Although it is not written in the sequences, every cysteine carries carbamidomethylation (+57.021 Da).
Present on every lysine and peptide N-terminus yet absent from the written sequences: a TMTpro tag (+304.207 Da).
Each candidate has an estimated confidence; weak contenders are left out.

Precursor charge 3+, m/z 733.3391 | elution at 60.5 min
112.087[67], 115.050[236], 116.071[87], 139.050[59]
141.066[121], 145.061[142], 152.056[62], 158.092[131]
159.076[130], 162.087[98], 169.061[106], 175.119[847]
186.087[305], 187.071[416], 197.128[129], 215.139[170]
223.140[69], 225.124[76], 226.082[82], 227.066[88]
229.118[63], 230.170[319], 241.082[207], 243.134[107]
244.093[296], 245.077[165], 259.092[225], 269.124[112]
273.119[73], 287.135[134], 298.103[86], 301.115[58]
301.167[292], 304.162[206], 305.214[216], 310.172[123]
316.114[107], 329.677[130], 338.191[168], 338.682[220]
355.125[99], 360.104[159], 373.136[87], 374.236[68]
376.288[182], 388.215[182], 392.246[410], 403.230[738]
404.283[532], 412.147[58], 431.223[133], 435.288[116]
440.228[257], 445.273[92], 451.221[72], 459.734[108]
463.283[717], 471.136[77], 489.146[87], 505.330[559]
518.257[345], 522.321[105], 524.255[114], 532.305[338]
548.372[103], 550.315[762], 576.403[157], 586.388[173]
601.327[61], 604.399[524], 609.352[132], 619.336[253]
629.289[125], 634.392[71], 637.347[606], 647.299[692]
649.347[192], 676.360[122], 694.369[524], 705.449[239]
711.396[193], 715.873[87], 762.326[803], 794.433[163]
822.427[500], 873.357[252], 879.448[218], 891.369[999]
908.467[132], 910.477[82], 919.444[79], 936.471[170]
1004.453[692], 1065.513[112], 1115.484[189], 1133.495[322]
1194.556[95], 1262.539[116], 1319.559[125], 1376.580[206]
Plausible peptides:
1. SASSGQGGEELEDEDVER 99%
Modified residues: only the fixed ones; Chemical formula: C81[13C]7H141N23[15N]2O40; Intensity explained: 72%; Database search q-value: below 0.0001; Residues whose order the peaks leave open: none
Ion assignments:
112.087: immonium R-NH3
115.050: int GG
141.066: int AS-H2O
145.061: int SG
158.092: y1-NH3
159.076: int AS
169.061: int GE-H2O
175.119: y1
186.087: int GQ
187.071: int GE
215.139: int EL-CO
225.124: int EL-H2O
226.082: int GGE-H2O
227.066: int ED-H2O
229.118: int VE
241.082: int EE-H2O
243.134: int EL
244.093: int GGE
245.077: int ED
259.092: int EE
273.119: int SGQ
287.135: y2-NH3
298.103: int GEE-H2O
304.162: y2
305.214: whole tag
316.114: int GEE
360.104: int DED
373.136: int GGEE
392.246: b1
403.230: y3
435.288: a2
445.273: b2-H2O
463.283: b2
489.146: int EDED
518.257: y4
522.321: a3
532.305: b3-H2O
550.315: b3
609.352: a4
619.336: b4-H2O
629.289: y5-H2O
637.347: b4
647.299: y5
676.360: b5-H2O
694.369: b5
762.326: y6
794.433: a6
822.427: b6
873.357: y7-H2O
879.448: b7
891.369: y7
919.444: b8-NH3
936.471: b8
1004.453: y8
1065.513: b9
1115.484: y9-H2O
1133.495: y9
1194.556: b10
1262.539: y10
1319.559: y11
1376.580: y12

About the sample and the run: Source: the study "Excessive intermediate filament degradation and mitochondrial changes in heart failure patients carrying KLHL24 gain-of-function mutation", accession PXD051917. Sample origin: Homo sapiens. Digested with trypsin. Fragmentation was carried out by HCD, with Orbitrap Exploris 480 as the instrument.